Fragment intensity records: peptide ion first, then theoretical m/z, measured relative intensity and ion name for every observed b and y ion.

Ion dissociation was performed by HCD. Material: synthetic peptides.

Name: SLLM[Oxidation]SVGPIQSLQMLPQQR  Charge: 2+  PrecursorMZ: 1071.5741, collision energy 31
175.119   7.0 [y(1)]
201.123   8.0 [b(2)]
303.178   4.0 [y(2)]
314.207   14.0 [b(3)]
461.243   9.0 [b(4)]
528.289   100.0 [y(4)]
548.275   6.0 [b(5)]
641.373   21.0 [y(5)]
647.343   2.0 [b(6)]
704.365   1.0 [b(7)]
772.413   12.0 [y(6)]
900.472   13.0 [y(7)]
1013.556   5.0 [y(8)]
1100.588   12.0 [y(9)]
1129.592   1.0 [b(11)]
1228.647   11.0 [y(10)]
1438.783   13.0 [y(12)]
1495.805   30.0 [y(13)]
1594.873   4.0 [y(14)]
1681.905   2.0 [y(15)]

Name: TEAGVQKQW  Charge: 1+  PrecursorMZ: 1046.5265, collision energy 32
231.098   21.0 [b(2)]
302.135   18.0 [b(3)]
333.156   28.0 [y(2)]
359.156   51.0 [b(4)]
458.225   47.0 [b(5)]
461.251   67.0 [y(3)]
586.283   21.0 [b(6)]
589.309   25.0 [y(4)]
688.378   6.0 [y(5)]
714.378   25.0 [b(7)]
745.399   13.0 [y(6)]
816.436   25.0 [y(7)]
842.437   100.0 [b(8)]

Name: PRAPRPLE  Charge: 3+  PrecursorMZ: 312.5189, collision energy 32
127.584   1.0 [b(2)++]
148.060   35.0 [y(1)]
163.103   1.0 [b(3)++]
254.161   44.0 [b(2)]
261.145   2.0 [y(2)]
289.680   100.0 [b(5)++]
325.198   19.0 [b(3)]
338.206   49.0 [b(6)++]
394.748   10.0 [b(7)++]
419.748   2.0 [y(7)++]
422.251   5.0 [b(4)]
578.352   8.0 [b(5)]
675.405   6.0 [b(6)]

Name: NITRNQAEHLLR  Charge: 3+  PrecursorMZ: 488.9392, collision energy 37
175.119   48.0 [y(1)]
228.134   9.0 [b(2)]
269.677   35.0 [y(4)++]
288.203   28.0 [y(2)]
300.167   2.0 [b(5)++]
334.198   3.0 [y(5)++]
364.196   3.0 [b(6)++]
369.716   3.0 [y(6)++]
401.287   56.0 [y(3)]
485.283   4.0 [b(4)]
490.767   3.0 [y(8)++]
532.765   3.0 [b(9)++]
538.346   69.0 [y(4)]
568.818   9.0 [y(9)++]
599.326   7.0 [b(5)]
619.342   100.0 [y(10)++]
667.389   33.0 [y(5)]
675.884   19.0 [y(11)++]
727.385   6.0 [b(6)]
738.426   15.0 [y(6)]
798.422   5.0 [b(7)]
866.484   4.0 [y(7)]
927.464   10.0 [b(8)]
980.527   7.0 [y(8)]

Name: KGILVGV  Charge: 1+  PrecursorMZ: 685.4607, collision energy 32
175.108   2.0 [y(2)]
186.124   4.0 [b(2)]
274.176   6.0 [y(3)]
299.208   40.0 [b(3)]
387.260   4.0 [y(4)]
412.292   73.0 [b(4)]
500.344   2.0 [y(5)]
511.360   100.0 [b(5)]
557.366   1.0 [y(6)]
568.382   14.0 [b(6)]

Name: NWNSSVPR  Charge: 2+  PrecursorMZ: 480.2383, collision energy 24
175.119   2.0 [y(1)]
272.172   19.0 [y(2)]
301.130   30.0 [b(2)]
371.240   6.0 [y(3)]
415.172   4.0 [b(3)]
423.217   4.0 [y(7)++]
458.272   14.0 [y(4)]
502.204   2.0 [b(4)]
545.304   32.0 [y(5)]
659.347   100.0 [y(6)]

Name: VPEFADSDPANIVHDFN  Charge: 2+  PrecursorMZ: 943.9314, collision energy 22
197.128   11.0 [b(2)]
326.171   21.0 [b(3)]
473.239   21.0 [b(4)]
532.215   52.0 [y(4)]
544.277   18.0 [b(5)]
631.283   25.0 [y(5)]
659.304   29.0 [b(6)]
744.367   8.0 [y(6)]
746.336   7.0 [b(7)]
746.857   39.0 [b(14)++]
781.350   6.0 [y(14)++]
804.370   49.0 [b(15)++]
845.871   8.0 [y(15)++]
858.410   8.0 [y(7)]
861.362   81.0 [b(8)]
877.905   72.0 [b(16)++]
894.397   100.0 [y(16)++]
929.448   4.0 [y(8)]
1026.500   89.0 [y(9)]
1029.452   5.0 [b(10)]
1141.527   13.0 [y(10)]
1143.495   8.0 [b(11)]
1228.559   17.0 [y(11)]
1256.579   18.0 [b(12)]
1343.586   19.0 [y(12)]
1355.648   23.0 [b(13)]
1414.623   13.0 [y(13)]
1561.692   10.0 [y(14)]
1690.734   5.0 [y(15)]

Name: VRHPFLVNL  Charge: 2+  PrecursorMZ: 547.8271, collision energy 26
132.102   5.0 [y(1)]
246.145   61.0 [y(2)]
256.177   10.0 [b(2)]
319.182   20.0 [b(5)++]
345.213   12.0 [y(3)]
375.724   71.0 [b(6)++]
393.236   29.0 [b(3)]
425.258   67.0 [b(7)++]
458.297   5.0 [y(4)]
482.280   100.0 [b(8)++]
490.288   3.0 [b(4)]
637.357   28.0 [b(5)]
702.419   12.0 [y(6)]
750.441   55.0 [b(6)]
839.477   4.0 [y(7)]
849.509   89.0 [b(7)]
963.552   10.0 [b(8)]

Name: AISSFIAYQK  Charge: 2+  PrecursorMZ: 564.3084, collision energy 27
147.113   2.0 [y(1)]
185.128   25.0 [b(2)]
272.160   5.0 [b(3)]
275.171   3.0 [y(2)]
385.216   1.0 [y(6)++]
438.235   7.0 [y(3)]
472.248   2.0 [y(8)++]
506.261   3.0 [b(5)]
509.272   12.0 [y(4)]
622.356   13.0 [y(5)]
769.424   12.0 [y(6)]
856.456   16.0 [y(7)]
943.488   100.0 [y(8)]

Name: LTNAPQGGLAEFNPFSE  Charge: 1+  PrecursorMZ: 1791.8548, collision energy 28
400.219   7.0 [b(4)]
479.214   31.0 [y(4)]
593.257   13.0 [y(5)]
625.330   14.0 [b(6)]
682.352   3.0 [b(7)]
739.373   15.0 [b(8)]
740.325   6.0 [y(6)]
852.457   28.0 [b(9)]
923.495   25.0 [b(10)]
940.405   11.0 [y(8)]
1052.537   42.0 [b(11)]
1053.489   8.0 [y(9)]
1110.510   10.0 [y(10)]
1167.532   17.0 [y(11)]
1199.605   30.0 [b(12)]
1313.648   63.0 [b(13)]
1392.643   100.0 [y(13)]
1463.680   15.0 [y(14)]
1557.770   6.0 [b(15)]
1577.723   5.0 [y(15)]
1644.802   5.0 [b(16)]